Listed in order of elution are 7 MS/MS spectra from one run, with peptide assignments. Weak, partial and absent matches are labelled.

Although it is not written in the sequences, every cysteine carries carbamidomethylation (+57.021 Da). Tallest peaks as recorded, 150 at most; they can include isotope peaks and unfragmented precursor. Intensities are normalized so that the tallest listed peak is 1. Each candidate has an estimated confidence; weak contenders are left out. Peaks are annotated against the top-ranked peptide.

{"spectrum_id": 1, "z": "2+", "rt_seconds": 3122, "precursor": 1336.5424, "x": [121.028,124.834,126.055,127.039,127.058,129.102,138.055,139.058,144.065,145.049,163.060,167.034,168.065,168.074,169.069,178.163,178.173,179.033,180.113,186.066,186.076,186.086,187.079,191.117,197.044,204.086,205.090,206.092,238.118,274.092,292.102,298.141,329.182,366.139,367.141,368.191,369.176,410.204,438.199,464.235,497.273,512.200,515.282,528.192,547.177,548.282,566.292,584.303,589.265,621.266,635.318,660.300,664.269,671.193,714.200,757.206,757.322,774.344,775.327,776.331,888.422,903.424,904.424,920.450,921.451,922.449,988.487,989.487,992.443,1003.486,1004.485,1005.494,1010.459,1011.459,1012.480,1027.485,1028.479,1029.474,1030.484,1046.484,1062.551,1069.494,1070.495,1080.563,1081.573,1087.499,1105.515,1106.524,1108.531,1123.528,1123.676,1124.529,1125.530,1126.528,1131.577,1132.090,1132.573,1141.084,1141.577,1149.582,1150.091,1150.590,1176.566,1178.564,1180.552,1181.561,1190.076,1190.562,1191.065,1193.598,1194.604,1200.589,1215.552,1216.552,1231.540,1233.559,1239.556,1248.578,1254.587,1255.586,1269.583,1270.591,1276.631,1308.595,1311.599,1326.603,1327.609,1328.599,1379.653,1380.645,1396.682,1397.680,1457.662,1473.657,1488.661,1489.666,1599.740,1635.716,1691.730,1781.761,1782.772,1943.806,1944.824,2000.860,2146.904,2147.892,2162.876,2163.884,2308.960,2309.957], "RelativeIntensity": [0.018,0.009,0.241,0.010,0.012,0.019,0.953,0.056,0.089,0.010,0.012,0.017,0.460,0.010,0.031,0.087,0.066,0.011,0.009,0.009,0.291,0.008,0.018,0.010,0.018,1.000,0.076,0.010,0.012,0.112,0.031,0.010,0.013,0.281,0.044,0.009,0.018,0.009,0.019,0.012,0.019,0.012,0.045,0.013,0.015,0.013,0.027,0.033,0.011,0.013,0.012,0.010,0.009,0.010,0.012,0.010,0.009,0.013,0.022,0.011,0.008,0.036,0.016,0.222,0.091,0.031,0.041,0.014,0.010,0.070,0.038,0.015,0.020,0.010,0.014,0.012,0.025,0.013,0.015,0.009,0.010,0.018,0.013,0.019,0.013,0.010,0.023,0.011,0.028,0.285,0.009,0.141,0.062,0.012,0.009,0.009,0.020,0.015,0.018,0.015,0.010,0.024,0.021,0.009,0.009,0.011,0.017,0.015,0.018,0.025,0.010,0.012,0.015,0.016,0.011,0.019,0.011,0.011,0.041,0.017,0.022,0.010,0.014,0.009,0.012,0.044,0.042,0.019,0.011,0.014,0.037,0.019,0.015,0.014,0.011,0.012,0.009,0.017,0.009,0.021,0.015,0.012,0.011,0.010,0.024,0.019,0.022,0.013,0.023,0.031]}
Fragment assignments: y5 = 621.266, b5 = 589.265, b6 = 660.300, b7 = 774.344, y1-H2O = 129.102, oxonium HexNAc fragment = 138.055, oxonium HexNAc fragment = 144.065, oxonium HexNAc-2H2O = 168.065, oxonium HexNAc-H2O = 186.076, oxonium HexNAc = 204.086, oxonium NeuAc-H2O = 274.092, oxonium NeuAc = 292.102, oxonium HexHexNAc = 366.139, oxonium Hex2HexNAc = 528.192, Y0 = 920.450, Y1 = 1123.528, Y2 = 1326.603, Y3 = 1488.661, int(AN) = 186.086, oxonium HexNAc fragment iso1 = 139.058, oxonium HexNAc-2H2O iso1 = 169.069, oxonium HexNAc-H2O iso1 = 187.079, oxonium HexNAc iso1 = 205.090, oxonium HexNAc iso2 = 206.092, oxonium HexHexNAc iso1 = 367.141, Y0 iso1 = 921.451, Y0 iso2 = 922.449, Y1 iso1 = 1124.529, Y1 iso2 = 1125.530, Y1 iso3 = 1126.528, Y2 iso1 = 1327.609, Y3 iso1 = 1489.666
Match: LSVECANK, glycosylated (about 1752 Da of glycan, composition uncertain) 90%

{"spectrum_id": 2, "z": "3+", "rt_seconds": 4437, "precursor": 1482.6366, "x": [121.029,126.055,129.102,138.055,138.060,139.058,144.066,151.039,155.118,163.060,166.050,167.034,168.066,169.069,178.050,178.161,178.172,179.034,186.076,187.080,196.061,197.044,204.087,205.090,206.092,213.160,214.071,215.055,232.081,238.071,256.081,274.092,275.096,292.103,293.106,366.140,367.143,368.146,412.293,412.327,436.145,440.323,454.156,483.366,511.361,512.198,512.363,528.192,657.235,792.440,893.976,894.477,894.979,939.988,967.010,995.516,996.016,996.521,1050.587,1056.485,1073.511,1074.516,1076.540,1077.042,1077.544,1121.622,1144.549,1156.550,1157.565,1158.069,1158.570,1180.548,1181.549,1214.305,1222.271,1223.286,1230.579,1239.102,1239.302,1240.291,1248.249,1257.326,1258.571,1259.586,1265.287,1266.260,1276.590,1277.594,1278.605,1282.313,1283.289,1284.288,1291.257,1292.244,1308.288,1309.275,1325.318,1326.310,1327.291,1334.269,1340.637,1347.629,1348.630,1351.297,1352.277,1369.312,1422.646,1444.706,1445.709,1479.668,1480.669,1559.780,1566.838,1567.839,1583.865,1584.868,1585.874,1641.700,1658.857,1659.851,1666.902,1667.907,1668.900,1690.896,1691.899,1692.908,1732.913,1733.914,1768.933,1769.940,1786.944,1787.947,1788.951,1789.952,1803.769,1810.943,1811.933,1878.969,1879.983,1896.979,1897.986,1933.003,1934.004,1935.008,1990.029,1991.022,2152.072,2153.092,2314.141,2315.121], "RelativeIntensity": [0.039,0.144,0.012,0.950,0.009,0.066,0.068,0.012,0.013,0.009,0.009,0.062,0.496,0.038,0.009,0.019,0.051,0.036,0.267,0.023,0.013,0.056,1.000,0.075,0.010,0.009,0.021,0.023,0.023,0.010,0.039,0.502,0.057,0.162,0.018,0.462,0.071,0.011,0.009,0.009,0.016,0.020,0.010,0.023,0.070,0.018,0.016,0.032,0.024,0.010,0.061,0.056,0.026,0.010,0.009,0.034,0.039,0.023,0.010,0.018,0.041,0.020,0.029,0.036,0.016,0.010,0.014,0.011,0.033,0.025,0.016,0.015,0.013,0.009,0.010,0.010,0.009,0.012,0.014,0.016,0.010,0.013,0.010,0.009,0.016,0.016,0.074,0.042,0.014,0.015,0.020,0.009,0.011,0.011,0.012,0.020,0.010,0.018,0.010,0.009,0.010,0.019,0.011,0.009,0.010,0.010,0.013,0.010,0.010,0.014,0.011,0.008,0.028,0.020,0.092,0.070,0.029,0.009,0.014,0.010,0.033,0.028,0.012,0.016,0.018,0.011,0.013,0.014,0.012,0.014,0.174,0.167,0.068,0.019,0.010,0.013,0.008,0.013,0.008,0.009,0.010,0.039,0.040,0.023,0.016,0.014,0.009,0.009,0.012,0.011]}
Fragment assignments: y10 = 1073.511, y11 = 1144.549, b4 = 440.323, b5 = 511.361, b10 = 1050.587, b11 = 1121.622, y1-H2O = 129.102, y10-NH3 = 1056.485, a4 = 412.327, a5 = 483.366, oxonium HexNAc fragment = 138.055, oxonium HexNAc fragment = 144.066, oxonium HexNAc-2H2O = 168.066, oxonium HexNAc-H2O = 186.076, oxonium HexNAc = 204.087, oxonium NeuAc-H2O = 274.092, oxonium NeuAc = 292.103, oxonium HexHexNAc = 366.140, oxonium HexHexNAcFuc = 512.198, oxonium Hex2HexNAc = 528.192, oxonium HexHexNAcNeuAc = 657.235, Y1++ = 893.976, Y2++ = 995.516, Y3++ = 1076.540, Y4++ = 1157.565, Y0 = 1583.865, Y1 = 1786.944, Y1+Fuc = 1933.003, Y2 = 1990.029, Y4 = 2314.141, int(VL) = 213.160, oxonium HexNAc fragment iso1 = 139.058, oxonium HexNAc-2H2O iso1 = 169.069, oxonium HexNAc-H2O iso1 = 187.080, oxonium HexNAc iso1 = 205.090, oxonium HexNAc iso2 = 206.092, oxonium NeuAc-H2O iso1 = 275.096, oxonium NeuAc iso1 = 293.106, oxonium HexHexNAc iso1 = 367.143, oxonium HexHexNAc iso2 = 368.146, b5 iso1 = 512.363, Y1++ iso1 = 894.477, Y1++ iso2 = 894.979, Y2++ iso1 = 996.016, Y2++ iso2 = 996.521, y10 iso1 = 1074.516, Y3++ iso1 = 1077.042, Y3++ iso2 = 1077.544, Y4++ iso1 = 1158.069, Y4++ iso2 = 1158.570, Y0 iso1 = 1584.868, Y0 iso2 = 1585.874, Y1 iso1 = 1787.947, Y1 iso2 = 1788.951, Y1 iso3 = 1789.952, Y1+Fuc iso1 = 1934.004, Y1+Fuc iso2 = 1935.008, Y2 iso1 = 1991.022
Match: KVLVAPPSEEANTTK plus an N-glycan near 2862 Da; its composition is open 90%

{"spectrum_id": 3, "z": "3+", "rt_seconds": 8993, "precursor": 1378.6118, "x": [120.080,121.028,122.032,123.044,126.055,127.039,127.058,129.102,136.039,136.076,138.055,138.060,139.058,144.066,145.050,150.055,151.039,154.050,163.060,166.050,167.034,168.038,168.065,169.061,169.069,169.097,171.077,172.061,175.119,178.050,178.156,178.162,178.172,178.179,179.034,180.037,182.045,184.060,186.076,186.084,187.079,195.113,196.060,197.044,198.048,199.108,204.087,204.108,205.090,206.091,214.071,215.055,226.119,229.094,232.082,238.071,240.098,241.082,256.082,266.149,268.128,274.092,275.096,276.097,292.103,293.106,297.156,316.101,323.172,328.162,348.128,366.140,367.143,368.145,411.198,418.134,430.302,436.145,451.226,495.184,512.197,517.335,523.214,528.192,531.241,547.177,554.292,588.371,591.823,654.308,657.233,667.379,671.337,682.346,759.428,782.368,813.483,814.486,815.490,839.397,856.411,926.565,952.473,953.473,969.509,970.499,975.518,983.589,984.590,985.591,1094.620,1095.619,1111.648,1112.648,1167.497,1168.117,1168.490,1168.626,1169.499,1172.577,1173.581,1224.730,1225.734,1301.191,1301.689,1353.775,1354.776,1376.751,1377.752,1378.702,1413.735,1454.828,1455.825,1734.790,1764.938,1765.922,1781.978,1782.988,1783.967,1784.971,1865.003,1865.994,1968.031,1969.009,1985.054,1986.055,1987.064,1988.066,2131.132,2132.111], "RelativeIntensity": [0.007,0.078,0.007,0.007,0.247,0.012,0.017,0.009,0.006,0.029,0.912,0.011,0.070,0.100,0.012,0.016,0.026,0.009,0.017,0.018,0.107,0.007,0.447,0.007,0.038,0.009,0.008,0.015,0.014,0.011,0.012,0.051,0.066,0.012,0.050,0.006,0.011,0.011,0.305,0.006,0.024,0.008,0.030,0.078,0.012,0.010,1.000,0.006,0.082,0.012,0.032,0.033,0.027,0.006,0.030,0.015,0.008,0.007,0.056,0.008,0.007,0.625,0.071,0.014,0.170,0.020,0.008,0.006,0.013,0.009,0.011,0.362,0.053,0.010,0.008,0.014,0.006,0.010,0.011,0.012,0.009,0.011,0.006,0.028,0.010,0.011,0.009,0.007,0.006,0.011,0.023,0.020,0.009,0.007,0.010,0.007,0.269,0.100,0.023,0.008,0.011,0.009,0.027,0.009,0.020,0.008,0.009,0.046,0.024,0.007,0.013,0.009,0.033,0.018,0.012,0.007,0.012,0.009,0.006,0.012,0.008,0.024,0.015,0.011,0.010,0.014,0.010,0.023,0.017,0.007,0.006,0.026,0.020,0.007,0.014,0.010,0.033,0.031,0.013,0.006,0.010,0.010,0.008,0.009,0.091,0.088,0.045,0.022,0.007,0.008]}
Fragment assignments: y5 = 517.335, y9 = 813.483, y11 = 983.589, y12 = 1111.648, y13 = 1224.730, y14 = 1353.775, y15 = 1454.828, b8 = 856.411, b9 = 969.509, y1-H2O = 129.102, y12-NH3 = 1094.620, b6-NH3 = 654.308, b9-NH3 = 952.473, oxonium HexNAc fragment = 138.055, oxonium HexNAc fragment = 144.066, oxonium HexNAc-2H2O = 168.065, oxonium HexNAc-H2O = 186.076, oxonium HexNAc = 204.087, oxonium NeuAc-H2O = 274.092, oxonium NeuAc = 292.103, oxonium HexHexNAc = 366.140, oxonium Hex2HexNAc = 528.192, oxonium HexHexNAcNeuAc = 657.233, Y0 = 1781.978, Y1 = 1985.054, int(PGA) = 226.119, int(PGAA) = 297.156, oxonium HexNAc fragment iso1 = 139.058, oxonium HexNAc-2H2O iso1 = 169.069, oxonium HexNAc-H2O iso1 = 187.079, oxonium HexNAc iso1 = 205.090, oxonium HexNAc iso2 = 206.091, oxonium NeuAc-H2O iso1 = 275.096, oxonium NeuAc-H2O iso2 = 276.097, oxonium NeuAc iso1 = 293.106, oxonium HexHexNAc iso1 = 367.143, oxonium HexHexNAc iso2 = 368.145, y9 iso1 = 814.486, y9 iso2 = 815.490, b9-NH3 iso1 = 953.473, y11 iso1 = 984.590, y11 iso2 = 985.591, y12-NH3 iso1 = 1095.619, y12 iso1 = 1112.648, y13 iso1 = 1225.734, y14 iso1 = 1354.776, y15 iso1 = 1455.825, Y0 iso1 = 1782.988, Y1 iso1 = 1986.055, Y1 iso2 = 1987.064, Y1 iso3 = 1988.066
Match: NNVTEIQGIPGAASGLIK, glycosylated (about 2352 Da of glycan, composition uncertain) 90%

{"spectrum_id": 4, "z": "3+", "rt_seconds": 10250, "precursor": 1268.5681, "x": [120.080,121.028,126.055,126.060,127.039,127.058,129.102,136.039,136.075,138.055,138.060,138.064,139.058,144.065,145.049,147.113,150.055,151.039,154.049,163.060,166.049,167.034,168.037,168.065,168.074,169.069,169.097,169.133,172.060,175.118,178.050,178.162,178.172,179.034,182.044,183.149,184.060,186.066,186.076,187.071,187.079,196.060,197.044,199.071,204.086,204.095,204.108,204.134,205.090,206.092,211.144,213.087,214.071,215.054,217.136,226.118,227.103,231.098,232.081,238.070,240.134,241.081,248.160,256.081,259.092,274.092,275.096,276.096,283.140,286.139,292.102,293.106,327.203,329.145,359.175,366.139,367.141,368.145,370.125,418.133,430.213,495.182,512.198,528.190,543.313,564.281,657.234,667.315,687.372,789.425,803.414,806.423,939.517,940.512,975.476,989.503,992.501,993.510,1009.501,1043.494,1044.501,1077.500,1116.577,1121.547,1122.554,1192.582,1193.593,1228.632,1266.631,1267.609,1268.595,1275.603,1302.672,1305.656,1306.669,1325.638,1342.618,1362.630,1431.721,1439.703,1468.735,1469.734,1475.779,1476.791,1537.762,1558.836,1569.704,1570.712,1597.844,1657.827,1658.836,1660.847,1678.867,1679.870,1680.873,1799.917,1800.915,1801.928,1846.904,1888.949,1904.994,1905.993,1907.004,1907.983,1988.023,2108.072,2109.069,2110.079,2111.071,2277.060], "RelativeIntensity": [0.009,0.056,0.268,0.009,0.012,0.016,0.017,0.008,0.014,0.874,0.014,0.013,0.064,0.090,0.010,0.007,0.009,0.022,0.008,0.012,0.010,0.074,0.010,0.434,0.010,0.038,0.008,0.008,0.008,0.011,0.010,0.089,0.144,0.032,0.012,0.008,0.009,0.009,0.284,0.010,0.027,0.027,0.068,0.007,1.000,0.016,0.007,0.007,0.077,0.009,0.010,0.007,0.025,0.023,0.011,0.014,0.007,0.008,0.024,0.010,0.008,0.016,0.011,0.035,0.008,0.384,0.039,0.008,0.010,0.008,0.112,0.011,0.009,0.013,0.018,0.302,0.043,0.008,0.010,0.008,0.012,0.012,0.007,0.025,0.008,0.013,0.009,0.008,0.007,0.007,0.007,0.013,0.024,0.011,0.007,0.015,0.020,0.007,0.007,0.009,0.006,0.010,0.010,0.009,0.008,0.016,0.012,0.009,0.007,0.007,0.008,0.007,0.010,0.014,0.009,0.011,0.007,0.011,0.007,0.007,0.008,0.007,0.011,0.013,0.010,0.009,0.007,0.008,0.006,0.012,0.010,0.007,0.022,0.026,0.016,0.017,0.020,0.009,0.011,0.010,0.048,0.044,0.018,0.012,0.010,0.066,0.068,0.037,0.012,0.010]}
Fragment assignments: y2 = 248.160, y8 = 989.503, y12 = 1475.779, b3 = 359.175, b4 = 430.213, b10 = 1116.577, b14 = 1657.827, y1-H2O = 129.102, a2 = 217.136, oxonium HexNAc fragment = 138.055, oxonium HexNAc fragment = 144.065, oxonium HexNAc-2H2O = 168.065, oxonium HexNAc-H2O = 186.076, oxonium HexNAc = 204.086, oxonium HexHexNAc = 366.139, oxonium Hex2HexNAc = 528.190, Y0 = 1904.994, Y1 = 2108.072, int(AP) = 169.097, int(PL-CO) = 183.149, int(PL) = 211.144, int(NAP) = 283.140, int(PLYLAE) = 687.372, imm Y = 136.075, oxonium HexNAc fragment iso1 = 139.058, oxonium HexNAc-2H2O iso1 = 169.069, oxonium HexNAc-H2O iso1 = 187.079, oxonium HexHexNAc iso1 = 367.141, oxonium HexHexNAc iso2 = 368.145, y12 iso1 = 1476.791, b14 iso1 = 1658.836, Y0 iso1 = 1905.993, Y0 iso2 = 1907.004, Y1 iso1 = 2109.069, Y1 iso2 = 2110.079, Y1 iso3 = 2111.071
Match: LMNAPLYLAEWQNITK with an N-glycan of about 1899 Da, composition not settled 90%

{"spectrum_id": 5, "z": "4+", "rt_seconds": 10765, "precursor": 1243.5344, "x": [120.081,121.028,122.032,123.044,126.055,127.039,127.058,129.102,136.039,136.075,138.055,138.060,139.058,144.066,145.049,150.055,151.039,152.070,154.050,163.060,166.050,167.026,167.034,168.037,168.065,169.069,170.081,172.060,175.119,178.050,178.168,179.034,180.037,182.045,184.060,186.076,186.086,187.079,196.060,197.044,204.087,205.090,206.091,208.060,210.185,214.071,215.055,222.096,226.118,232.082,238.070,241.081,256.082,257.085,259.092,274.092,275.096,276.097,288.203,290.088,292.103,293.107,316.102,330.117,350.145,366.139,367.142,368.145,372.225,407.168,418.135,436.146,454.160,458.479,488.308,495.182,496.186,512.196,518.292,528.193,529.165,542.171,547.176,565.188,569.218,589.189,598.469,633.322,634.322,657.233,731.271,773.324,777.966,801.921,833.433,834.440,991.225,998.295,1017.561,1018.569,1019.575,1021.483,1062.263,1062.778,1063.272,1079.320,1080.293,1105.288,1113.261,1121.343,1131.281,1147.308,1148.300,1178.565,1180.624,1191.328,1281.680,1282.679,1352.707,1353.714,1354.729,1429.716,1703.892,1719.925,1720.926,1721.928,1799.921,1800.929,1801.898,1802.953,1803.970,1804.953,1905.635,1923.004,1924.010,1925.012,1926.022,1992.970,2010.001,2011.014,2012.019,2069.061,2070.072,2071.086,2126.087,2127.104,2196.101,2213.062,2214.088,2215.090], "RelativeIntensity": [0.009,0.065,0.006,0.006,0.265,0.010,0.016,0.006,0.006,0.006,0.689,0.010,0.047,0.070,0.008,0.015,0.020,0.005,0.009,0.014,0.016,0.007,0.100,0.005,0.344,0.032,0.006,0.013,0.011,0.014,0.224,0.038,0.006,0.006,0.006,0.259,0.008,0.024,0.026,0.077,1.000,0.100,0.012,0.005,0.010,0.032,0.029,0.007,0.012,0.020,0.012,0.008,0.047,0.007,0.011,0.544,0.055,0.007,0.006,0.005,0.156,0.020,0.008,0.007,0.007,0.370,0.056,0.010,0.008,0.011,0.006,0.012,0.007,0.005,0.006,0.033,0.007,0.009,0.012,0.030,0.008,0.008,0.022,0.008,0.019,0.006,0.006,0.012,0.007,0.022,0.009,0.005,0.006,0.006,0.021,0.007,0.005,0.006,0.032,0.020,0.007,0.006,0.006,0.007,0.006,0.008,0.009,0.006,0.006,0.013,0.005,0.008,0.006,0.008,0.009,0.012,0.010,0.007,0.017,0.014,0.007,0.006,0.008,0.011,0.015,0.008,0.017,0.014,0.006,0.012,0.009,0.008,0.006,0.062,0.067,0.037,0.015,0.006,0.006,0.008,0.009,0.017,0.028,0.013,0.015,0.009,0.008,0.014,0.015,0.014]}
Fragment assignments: no ion series assigned
Match: none found

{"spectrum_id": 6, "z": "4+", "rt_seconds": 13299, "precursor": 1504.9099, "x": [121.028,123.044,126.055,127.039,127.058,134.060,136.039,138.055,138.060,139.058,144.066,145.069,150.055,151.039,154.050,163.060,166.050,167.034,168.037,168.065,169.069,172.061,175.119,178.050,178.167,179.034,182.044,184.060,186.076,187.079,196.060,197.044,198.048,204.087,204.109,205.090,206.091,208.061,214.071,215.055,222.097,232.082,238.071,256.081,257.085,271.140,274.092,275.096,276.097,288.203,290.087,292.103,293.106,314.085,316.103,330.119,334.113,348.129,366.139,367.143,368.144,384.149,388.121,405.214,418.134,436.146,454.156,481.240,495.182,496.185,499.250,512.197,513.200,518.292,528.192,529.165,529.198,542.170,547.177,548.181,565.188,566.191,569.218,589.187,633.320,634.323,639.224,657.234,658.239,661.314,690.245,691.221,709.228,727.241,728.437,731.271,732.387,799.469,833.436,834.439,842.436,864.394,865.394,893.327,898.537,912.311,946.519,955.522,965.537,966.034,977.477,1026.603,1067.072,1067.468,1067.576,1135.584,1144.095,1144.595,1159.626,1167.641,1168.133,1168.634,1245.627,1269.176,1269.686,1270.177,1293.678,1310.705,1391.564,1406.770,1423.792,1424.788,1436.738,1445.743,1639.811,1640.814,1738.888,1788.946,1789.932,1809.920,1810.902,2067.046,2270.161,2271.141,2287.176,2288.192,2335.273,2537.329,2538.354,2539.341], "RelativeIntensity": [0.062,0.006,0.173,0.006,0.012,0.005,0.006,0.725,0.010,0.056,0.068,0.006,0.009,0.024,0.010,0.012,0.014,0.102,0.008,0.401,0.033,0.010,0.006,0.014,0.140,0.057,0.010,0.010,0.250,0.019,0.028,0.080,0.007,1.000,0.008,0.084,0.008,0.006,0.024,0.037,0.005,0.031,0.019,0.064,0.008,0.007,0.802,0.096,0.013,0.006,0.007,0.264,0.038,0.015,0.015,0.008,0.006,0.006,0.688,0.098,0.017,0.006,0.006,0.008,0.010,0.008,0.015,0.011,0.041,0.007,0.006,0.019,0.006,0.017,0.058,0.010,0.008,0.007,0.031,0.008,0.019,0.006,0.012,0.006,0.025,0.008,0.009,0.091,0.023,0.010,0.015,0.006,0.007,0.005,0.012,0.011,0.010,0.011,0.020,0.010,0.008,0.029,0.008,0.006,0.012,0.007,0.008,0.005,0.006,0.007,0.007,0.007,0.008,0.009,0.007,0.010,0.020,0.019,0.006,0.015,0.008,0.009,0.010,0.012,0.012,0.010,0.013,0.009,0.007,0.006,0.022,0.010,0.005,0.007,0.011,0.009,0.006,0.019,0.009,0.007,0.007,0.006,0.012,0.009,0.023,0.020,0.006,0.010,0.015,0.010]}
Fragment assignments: y4 = 518.292, y5 = 633.320, y7 = 833.436, b6 = 728.437, b7 = 799.469, b8 = 898.537, oxonium HexNAc fragment = 138.055, oxonium HexNAc fragment = 144.066, oxonium HexNAc-2H2O = 168.065, oxonium HexNAc-H2O = 186.076, oxonium HexNAc = 204.087, oxonium NeuAc-H2O = 274.092, oxonium NeuAc = 292.103, oxonium HexHexNAc = 366.139, oxonium HexHexNAcFuc = 512.197, oxonium Hex2HexNAc = 528.192, oxonium HexHexNAcNeuAc = 657.234, Y0++ = 1167.641, Y1++ = 1269.176, oxonium HexNAc fragment iso1 = 139.058, oxonium HexNAc fragment iso1 = 145.069, oxonium HexNAc-2H2O iso1 = 169.069, oxonium HexNAc-H2O iso1 = 187.079, oxonium HexNAc iso1 = 205.090, oxonium HexNAc iso2 = 206.091, oxonium NeuAc-H2O iso1 = 275.096, oxonium NeuAc-H2O iso2 = 276.097, oxonium NeuAc iso1 = 293.106, oxonium HexHexNAc iso1 = 367.143, oxonium HexHexNAc iso2 = 368.144, oxonium HexHexNAcFuc iso1 = 513.200, oxonium Hex2HexNAc iso1 = 529.198, y5 iso1 = 634.323, oxonium HexHexNAcNeuAc iso1 = 658.239, y7 iso1 = 834.439, Y0++ iso1 = 1168.133, Y0++ iso2 = 1168.634, Y1++ iso1 = 1269.686, Y1++ iso2 = 1270.177
Match: YLQPLLAVQFTNLTVDTEIR, glycosylated (about 3680 Da of glycan, composition uncertain), taking the precursor as the M+2 isotope peak 90%

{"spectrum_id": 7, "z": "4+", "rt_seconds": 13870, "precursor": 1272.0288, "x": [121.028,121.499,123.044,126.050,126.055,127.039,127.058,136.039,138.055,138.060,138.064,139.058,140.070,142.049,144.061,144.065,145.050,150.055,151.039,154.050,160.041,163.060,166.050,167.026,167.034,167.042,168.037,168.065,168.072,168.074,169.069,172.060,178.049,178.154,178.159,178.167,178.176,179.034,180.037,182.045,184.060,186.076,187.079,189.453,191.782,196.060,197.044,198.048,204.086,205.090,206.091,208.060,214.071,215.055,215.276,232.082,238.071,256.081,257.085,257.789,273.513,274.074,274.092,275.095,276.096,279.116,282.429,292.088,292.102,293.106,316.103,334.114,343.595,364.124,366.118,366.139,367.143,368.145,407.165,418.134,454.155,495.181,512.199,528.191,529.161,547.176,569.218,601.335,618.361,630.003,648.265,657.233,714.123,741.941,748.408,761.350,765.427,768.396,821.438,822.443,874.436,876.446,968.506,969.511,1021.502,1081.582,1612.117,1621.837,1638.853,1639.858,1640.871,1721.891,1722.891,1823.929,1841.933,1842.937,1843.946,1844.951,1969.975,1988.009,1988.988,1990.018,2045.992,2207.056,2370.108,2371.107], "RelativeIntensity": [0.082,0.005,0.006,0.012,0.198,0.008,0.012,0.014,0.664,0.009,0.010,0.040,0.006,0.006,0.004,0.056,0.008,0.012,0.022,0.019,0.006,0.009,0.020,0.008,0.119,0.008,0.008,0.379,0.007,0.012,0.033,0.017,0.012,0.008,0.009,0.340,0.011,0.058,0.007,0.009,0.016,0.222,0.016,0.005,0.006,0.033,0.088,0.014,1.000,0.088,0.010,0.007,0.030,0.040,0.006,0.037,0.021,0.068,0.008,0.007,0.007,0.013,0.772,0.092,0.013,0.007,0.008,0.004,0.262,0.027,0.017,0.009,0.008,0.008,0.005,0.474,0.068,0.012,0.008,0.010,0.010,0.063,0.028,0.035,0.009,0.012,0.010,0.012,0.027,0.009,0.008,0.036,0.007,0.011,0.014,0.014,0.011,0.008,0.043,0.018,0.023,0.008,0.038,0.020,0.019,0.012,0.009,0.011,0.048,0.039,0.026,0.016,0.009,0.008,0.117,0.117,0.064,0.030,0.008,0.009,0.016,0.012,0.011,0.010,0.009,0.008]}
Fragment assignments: y5 = 618.361, y6 = 765.427, b7 = 761.350, b8 = 874.436, b9 = 1021.502, y5-NH3 = 601.335, y6-NH3 = 748.408, oxonium HexNAc fragment = 138.055, oxonium HexNAc fragment = 144.065, oxonium HexNAc-2H2O = 168.065, oxonium HexNAc-H2O = 186.076, oxonium HexNAc = 204.086, oxonium NeuAc-H2O = 274.092, oxonium NeuAc = 292.102, oxonium HexHexNAc = 366.139, oxonium HexHexNAcFuc = 512.199, oxonium Hex2HexNAc = 528.191, oxonium HexHexNAcNeuAc = 657.233, Y0 = 1638.853, Y1 = 1841.933, oxonium HexNAc fragment iso1 = 139.058, oxonium HexNAc-2H2O iso1 = 169.069, oxonium HexNAc-H2O iso1 = 187.079, oxonium HexNAc iso1 = 205.090, oxonium HexNAc iso2 = 206.091, oxonium NeuAc-H2O iso1 = 275.095, oxonium NeuAc-H2O iso2 = 276.096, oxonium NeuAc iso1 = 293.106, oxonium HexHexNAc iso1 = 367.143, oxonium HexHexNAc iso2 = 368.145, Y0 iso1 = 1639.858, Y0 iso2 = 1640.871, Y1 iso1 = 1842.937, Y1 iso2 = 1843.946, Y1 iso3 = 1844.951
Match: MTQESALIFPFLNK plus an N-glycan near 3446 Da; its composition is open 90%

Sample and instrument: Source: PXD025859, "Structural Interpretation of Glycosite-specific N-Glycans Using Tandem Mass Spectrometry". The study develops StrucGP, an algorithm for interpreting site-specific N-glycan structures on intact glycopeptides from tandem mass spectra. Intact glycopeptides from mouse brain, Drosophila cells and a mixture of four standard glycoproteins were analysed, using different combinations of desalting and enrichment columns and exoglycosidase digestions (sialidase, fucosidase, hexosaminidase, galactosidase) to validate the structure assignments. Conditions of this sample: organism: Mus musculus; material: brain; treatment: untreated; extract: C18 desalting, MAX then HILIC glycopeptide enrichment. The protease here was trypsin. Fragment spectra were generated by HCD and measured on Orbitrap Fusion Lumos.